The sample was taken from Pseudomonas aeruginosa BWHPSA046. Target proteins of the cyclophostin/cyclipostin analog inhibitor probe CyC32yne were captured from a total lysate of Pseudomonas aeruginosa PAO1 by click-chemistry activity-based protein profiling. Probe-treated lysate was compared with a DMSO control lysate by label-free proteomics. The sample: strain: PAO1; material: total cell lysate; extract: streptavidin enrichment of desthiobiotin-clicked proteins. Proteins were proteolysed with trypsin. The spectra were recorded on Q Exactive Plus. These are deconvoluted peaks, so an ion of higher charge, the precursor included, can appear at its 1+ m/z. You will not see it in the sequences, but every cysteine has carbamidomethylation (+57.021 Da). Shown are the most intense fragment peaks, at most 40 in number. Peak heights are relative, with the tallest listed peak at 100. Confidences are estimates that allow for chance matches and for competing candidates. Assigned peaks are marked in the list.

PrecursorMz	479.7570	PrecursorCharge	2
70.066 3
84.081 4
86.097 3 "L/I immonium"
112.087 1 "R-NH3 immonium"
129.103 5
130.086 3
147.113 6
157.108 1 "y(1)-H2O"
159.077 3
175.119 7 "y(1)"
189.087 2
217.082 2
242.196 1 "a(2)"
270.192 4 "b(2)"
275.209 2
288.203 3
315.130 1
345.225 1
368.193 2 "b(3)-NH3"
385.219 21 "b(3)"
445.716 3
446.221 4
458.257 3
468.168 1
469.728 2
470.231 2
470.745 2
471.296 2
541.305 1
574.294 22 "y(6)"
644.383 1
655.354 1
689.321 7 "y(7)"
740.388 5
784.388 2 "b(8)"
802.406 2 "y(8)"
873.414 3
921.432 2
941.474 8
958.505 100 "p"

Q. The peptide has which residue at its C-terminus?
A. That is arginine (R).

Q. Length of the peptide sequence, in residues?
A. Length: 9 residues.

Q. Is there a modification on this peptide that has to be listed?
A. No, there is none to report.

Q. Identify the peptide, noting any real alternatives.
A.
* RLDAAADAR [near certain]

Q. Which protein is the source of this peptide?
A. Uncharacterized protein (CAZ10_14865, A0A0Q3FQ57), residues 56 to 64 (other genes whose proteins hold it: 3).

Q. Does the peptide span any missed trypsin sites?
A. n = 1; after R1.

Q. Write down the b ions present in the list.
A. b2, b3 and b8.

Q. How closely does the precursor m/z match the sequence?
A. The expected m/z is 479.7569, making the error +0.3 ppm.